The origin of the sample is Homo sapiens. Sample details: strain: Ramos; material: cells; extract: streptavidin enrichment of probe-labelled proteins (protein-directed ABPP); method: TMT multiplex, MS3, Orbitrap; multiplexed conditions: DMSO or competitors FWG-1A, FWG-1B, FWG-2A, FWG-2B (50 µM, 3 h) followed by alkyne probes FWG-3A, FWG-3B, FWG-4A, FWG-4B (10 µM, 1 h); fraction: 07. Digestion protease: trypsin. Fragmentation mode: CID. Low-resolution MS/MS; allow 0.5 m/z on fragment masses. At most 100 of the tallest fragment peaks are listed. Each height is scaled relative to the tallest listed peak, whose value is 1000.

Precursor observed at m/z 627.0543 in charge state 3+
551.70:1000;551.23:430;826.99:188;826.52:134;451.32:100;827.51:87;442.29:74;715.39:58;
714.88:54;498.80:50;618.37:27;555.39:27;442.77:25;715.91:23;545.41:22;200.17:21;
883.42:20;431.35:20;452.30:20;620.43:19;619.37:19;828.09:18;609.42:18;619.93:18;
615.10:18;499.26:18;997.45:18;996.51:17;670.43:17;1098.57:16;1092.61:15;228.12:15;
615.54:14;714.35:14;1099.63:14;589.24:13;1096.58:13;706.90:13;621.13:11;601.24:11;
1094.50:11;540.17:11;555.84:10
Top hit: [TMTpro]-FHYMLK[TMTpro]K[TMTpro] (prob. 90%)
Mods: a TMTpro tag on the N-terminus, a TMTpro tag on K6 and a TMTpro tag on K7; Formula: C71[13C]21H146N14[15N]6O18S; Backbone bonds with an ion: 2 of 6; Source protein: Nuclear receptor subfamily 1 group I member 2 (NR1I2, O75469); Precursor neutral mass: 1878.141 Da
Peak assignments: 451.32 is y1, 883.42 is b4, 715.39 is b6++, 555.39 is y4-H2O++